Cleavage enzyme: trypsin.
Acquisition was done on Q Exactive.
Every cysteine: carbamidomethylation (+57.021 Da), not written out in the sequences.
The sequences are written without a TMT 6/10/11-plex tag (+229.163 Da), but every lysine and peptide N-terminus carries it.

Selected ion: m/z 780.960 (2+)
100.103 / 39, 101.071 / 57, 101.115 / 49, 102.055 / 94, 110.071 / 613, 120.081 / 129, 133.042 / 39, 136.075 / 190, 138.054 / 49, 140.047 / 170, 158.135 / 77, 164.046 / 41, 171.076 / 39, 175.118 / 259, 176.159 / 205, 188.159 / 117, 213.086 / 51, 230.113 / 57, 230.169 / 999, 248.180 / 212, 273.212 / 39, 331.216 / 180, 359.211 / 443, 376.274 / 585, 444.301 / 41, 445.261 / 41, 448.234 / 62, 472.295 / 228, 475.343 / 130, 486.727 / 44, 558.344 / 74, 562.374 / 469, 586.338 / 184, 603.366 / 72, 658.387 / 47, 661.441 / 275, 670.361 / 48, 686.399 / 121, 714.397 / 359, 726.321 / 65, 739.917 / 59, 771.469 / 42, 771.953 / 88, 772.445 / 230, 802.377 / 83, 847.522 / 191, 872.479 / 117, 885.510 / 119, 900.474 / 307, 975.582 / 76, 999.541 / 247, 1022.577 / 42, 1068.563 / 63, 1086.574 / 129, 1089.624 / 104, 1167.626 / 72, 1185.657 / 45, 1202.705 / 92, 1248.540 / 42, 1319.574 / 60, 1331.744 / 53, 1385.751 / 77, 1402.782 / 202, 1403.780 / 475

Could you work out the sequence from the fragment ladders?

Precursor at m/z 780.960 and 2+, hence neutral mass 1559.905 Da.

Beginning at water plus a proton (19.018), read the y ions from the C-terminus:
y1 376.274: +357.256 = K(+229.16)
y2 475.343: +99.069 = V
y3 562.374: +87.031 = S
y4 661.441: +99.067 = V
y5 847.522: +186.081 = W
y6 975.582: +128.060 = Q
y7 1089.624: +114.042 = N
y8 1202.705: +113.081 = L/I
Difference between MH+ and the last y ion: 358.21 = E with the terminal +229.16

b series, read from the N-terminus, beginning at a proton (1.007):
b1 359.211: +358.204 = E with the terminal +229.16
b2 472.295: +113.084 = L/I
b3 586.338: +114.043 = N
b4 714.397: +128.059 = Q
b5 900.474: +186.077 = W
b6 999.541: +99.067 = V
b7 1086.574: +87.033 = S
Whole peptide (MH+, less water) minus the last b ion: 456.33 = a mass that would fit K(+229.16) + V

It matches ELNQWVSVK, which is 1559.908 Da by calculation. Telling L from I takes more than these masses.

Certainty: confident
Peak identities:
immonium Q 101.071
immonium E 102.055
intact tag 230.169
a1 331.216
b1 359.211
y1 376.274
a2 444.301
b2 472.295
y2 475.343
a3 558.344
y3 562.374
b3 586.338
y4 661.441
a4 686.399
b4 714.397
parent-H2O++ 771.953
parent-NH3++ 772.445
y5 847.522
a5 872.479
b5 900.474
y6 975.582
b6 999.541
b7-H2O 1068.563
b7 1086.574
y7 1089.624
b8-H2O 1167.626
y8 1202.705